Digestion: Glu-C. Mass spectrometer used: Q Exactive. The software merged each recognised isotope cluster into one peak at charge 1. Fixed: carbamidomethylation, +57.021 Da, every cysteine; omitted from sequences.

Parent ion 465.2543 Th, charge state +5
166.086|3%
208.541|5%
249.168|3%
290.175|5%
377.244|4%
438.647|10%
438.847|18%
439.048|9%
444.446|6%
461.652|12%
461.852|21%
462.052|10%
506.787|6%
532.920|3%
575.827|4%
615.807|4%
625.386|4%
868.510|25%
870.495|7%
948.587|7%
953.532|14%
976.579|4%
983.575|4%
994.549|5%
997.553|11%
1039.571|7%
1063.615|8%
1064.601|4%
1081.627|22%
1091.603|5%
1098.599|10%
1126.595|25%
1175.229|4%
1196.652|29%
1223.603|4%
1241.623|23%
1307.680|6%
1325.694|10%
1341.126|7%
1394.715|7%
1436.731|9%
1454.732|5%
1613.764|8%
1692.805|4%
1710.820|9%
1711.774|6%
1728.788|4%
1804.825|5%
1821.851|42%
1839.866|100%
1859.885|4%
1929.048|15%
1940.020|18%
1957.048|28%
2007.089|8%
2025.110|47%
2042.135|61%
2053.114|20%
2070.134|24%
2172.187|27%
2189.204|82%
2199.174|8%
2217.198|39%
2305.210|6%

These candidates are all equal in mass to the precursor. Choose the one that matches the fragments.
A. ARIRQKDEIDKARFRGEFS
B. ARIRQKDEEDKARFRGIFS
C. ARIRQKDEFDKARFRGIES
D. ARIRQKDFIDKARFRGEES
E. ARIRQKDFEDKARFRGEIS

Selected: B, ARIRQKDEEDKARFRGIFS.

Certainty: 99%
Peak identities: 2189.204: a18; 2042.135: a17; 2217.198: b18; 1196.652: y10; 1957.048: b16; 1126.595: b9; 868.510: b7; 2070.134: b17; 1241.623: b10; 1081.627: y9; 461.852: p-NH3^5; 2053.114: b17-NH3; 1940.020: b16-NH3; 1929.048: a16; 953.532: y8; 461.652: p-H2O^5; 997.553: b8; 462.052: p-NH3^5 isotope; 1098.599: a9; 1325.694: y11; 1436.731: y12-H2O; 1063.615: y9-H2O; 2199.174: b18-H2O; 1307.680: y11-H2O; 290.175: b7^3; 1454.732: y12; 1223.603: b10-H2O; 377.244: b6^2; 1064.601: y9-NH3; 625.386: b5; 249.168: b4^2